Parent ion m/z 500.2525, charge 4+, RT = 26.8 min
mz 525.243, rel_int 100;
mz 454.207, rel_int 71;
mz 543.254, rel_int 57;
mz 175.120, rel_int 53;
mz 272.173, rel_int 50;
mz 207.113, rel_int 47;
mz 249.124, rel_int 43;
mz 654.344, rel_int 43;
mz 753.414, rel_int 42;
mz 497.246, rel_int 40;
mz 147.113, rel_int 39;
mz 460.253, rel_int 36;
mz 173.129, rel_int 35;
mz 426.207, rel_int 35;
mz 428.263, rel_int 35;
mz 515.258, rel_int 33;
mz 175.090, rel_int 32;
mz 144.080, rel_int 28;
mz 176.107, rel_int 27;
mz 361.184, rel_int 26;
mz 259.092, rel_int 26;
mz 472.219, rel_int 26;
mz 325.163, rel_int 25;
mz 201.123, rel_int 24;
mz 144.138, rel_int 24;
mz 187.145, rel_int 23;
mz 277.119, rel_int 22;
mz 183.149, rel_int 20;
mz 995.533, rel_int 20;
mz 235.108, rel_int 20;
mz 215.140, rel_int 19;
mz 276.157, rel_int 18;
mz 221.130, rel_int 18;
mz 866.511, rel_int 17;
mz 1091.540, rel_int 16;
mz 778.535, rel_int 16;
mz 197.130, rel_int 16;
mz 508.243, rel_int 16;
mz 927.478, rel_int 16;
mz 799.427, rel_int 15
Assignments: 147.113 = y1, 276.157 = y2, 325.163 = b3-18, 454.207 = b4-18, 472.219 = b4, 508.243 = y4-18, 515.258 = a5, 525.243 = b5-18, 543.254 = b5, 654.344 = y5, 753.414 = y6, 866.511 = y7, 995.533 = y8
Shortlist:
* EGREAPSFEEIVKSYEK (confidence 0.99)
Mods: none | Matched intensity: 40% | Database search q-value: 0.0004 | Species: Nitrospira moscoviensis | Precursor neutral mass: 1996.981 Da | Stretches of unproven order: E1-E4, P6-E9, K13-Y15

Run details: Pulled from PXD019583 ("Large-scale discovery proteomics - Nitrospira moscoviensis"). Sample organism: Nitrospira moscoviensis. Recorded for this sample: strain: M-1; genome: NZ_CP011801.1; material: cells; medium: NOB mineral salts medium with nitrite; setting: membrane bioreactor, steady state; extract: membrane protein fraction (DDM solubilised). Proteolysis was carried out with trypsin. Recorded on Q Exactive.